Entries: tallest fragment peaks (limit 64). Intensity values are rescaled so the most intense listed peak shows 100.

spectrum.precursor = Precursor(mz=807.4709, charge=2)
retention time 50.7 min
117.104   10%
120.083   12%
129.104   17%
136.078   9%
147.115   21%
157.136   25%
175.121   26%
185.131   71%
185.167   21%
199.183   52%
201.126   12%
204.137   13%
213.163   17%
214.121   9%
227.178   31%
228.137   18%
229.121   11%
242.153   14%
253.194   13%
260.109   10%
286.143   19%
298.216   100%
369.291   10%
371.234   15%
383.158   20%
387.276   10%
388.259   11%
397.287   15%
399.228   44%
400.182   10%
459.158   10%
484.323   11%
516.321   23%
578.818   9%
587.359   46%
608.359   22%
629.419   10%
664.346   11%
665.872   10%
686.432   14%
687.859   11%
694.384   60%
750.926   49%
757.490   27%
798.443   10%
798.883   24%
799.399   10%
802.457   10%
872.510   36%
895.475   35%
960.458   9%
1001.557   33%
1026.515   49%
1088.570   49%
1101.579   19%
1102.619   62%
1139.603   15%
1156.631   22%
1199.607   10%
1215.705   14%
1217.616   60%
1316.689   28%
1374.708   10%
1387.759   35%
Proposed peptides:
1. ILGDITEDKLEIVR | 0.99
Mods: none | Precursor error: +14.7 ppm | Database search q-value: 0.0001 | Measured neutral mass: 1612.927 Da | Order not shown by the fragments: T6-L10, I12-V13
Peak labels:
  1102.62 y9
  694.38 y12++
  199.18 a2
  750.93 y13++
  399.23 b4
  1387.76 y12
  227.18 b2
  175.12 y1
  516.32 y4
  608.36 y10++
  286.14 internal LGD
  371.23 a4
  1215.71 y10
  387.28 y3
  665.87 y11++
Probably co-isolated: ALLVESEDAVAQQIK (2+), giving y1 147.12, b2 185.13, b3 298.22, y3 388.26, b4 397.29, y5 587.36, y6 686.43, y10 1088.57, y11 1217.62, y12 1316.69

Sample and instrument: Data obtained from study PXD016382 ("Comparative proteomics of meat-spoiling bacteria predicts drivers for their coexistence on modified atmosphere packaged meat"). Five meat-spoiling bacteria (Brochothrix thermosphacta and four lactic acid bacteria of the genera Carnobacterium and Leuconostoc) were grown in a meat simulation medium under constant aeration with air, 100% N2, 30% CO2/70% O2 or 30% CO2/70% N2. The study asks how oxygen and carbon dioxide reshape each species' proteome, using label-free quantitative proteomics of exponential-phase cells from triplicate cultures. Sample details: material: bacterial cells; medium: meat simulation medium; time: exponential growth phase. The proteins underwent trypsin digestion. Instrument = Q Exactive HF-X; fragmentation = HCD.